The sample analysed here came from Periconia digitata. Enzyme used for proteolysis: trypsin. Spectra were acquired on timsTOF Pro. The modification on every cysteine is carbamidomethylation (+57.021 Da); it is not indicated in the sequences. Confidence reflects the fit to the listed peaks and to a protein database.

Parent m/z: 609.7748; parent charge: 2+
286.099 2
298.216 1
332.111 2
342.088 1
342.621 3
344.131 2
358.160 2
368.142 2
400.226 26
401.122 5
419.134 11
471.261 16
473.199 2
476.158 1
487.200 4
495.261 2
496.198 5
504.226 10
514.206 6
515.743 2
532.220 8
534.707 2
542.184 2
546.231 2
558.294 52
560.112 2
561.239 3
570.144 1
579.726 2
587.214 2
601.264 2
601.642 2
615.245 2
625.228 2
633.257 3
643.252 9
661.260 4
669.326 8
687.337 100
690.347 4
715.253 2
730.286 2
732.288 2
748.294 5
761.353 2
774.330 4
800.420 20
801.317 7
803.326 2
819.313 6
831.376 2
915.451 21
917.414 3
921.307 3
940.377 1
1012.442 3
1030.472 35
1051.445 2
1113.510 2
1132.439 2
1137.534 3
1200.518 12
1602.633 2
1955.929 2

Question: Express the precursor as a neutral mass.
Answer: 1217.535 Da, which is the difference m/z − 1.00728 multiplied by 2.

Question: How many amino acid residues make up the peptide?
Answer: Residue count: 12.

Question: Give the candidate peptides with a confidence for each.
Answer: STDDLESAPAGR (99%)

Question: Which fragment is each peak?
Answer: 286.099 b3-H2O; 358.160 internal DLE; 400.226 y4; 401.122 b4-H2O; 419.134 b4; 471.261 y5; 504.226 a5; 514.206 b5-H2O; 515.743 y10 2+; 532.220 b5; 558.294 y6; 601.264 precursor-NH3 2+; 643.252 b6-H2O; 661.260 b6; 669.326 y7-H2O; 687.337 y7; 730.286 b7-H2O; 748.294 b7; 800.420 y8; 801.317 b8-H2O; 915.451 y9; 1030.472 y10; 1113.510 y11-H2O